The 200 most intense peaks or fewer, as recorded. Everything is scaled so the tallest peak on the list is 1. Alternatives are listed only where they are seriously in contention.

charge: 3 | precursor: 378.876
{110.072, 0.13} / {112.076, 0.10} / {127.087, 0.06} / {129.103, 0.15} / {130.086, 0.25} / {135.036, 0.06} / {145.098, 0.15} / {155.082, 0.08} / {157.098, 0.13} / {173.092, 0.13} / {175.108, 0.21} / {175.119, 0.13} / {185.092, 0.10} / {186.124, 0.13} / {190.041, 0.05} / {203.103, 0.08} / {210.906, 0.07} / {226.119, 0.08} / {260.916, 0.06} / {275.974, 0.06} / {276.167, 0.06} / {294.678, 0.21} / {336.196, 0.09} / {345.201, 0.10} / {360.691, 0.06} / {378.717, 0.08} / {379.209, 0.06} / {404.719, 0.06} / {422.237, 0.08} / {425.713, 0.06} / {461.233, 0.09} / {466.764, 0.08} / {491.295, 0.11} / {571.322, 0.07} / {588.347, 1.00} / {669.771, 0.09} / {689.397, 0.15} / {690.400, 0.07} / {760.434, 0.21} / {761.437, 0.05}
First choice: TTATATPSKTR, secure, 99%
Modified residues: none
Calculated mass: 1133.6041 Da
Share of listed intensity explained: 63%
Measured neutral mass: 1133.606 Da
Residues the ladder does not order: A3-T4, S8-K9
Peaks accounted for: 588.347 is y5, 294.678 is y5²⁺, 760.434 is y7, 175.108 is a2, 145.098 is internal TA-CO, 689.397 is y6, 173.092 is internal TA, 175.119 is y1, 491.295 is y4, 185.092 is b2-H2O, 345.201 is y6²⁺, 336.196 is y6-H2O²⁺, 155.082 is internal TA-H2O, 422.237 is y8-H2O²⁺, 203.103 is b2, 466.764 is y9²⁺, 571.322 is y5-NH3, 690.400 is y6+i, 276.167 is y2, 761.437 is y7+i

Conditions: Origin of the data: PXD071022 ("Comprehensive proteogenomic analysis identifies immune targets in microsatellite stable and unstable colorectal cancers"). Sample source (organism): Homo sapiens. The sample: material: primary tumor tissue (colon); clinical group: colorectal adenocarcinoma; extract: HLA class I peptides (W6/32 immunoprecipitation). No enzymatic digestion preceded the measurement of these peptides. The measurements were made on Orbitrap Ascend.